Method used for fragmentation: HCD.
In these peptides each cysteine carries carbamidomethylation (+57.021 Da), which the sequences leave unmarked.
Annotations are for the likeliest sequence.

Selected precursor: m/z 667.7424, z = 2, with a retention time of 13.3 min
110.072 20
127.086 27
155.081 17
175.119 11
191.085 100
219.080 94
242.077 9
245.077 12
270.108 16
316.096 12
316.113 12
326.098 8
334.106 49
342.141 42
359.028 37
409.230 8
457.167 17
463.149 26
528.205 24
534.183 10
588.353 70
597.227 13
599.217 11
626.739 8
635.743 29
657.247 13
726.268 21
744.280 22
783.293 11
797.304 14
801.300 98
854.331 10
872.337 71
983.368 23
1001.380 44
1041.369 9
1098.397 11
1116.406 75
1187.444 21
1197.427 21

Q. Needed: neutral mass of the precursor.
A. 1333.470 Da, found by subtracting 1.00728 from the m/z and multiplying the difference by 2.

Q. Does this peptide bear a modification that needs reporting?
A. Yes, record oxidation on M1.

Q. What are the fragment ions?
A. 110.072 = immonium H; 155.081 = b2-CH4SO; 191.085 = a2; 219.080 = b2; 245.077 = internal DE; 270.108 = b3-CH4SO; 316.096 = b3-H2O; 316.113 = internal ADE; 334.106 = b3; 342.141 = y3; 457.167 = y4; 463.149 = b4; 528.205 = y5; 534.183 = b5; 635.743 = p-CH4SO++; 657.247 = y6; 726.268 = y7-H2O; 744.280 = y7; 783.293 = y8-H2O; 801.300 = y8; 854.331 = y9-H2O; 872.337 = y9; 983.368 = y10-H2O; 1001.380 = y10; 1098.397 = y11-H2O; 1116.406 = y11; 1187.444 = y12

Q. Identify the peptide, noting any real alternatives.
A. M[+15.9949]ADEAGSEADHEG
Confidence: 99%

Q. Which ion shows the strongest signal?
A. The peak at m/z 191.085 is a2: the first 2 residues (MA), charge 1+, minus CO.

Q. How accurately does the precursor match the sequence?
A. m/z (calc) = 667.7437; error = -1.9 ppm.

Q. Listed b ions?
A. b2, b3, b4 and b5.

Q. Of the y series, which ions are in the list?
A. y3, y4, y5, y6, y7, y8, y9, y10, y11 and y12.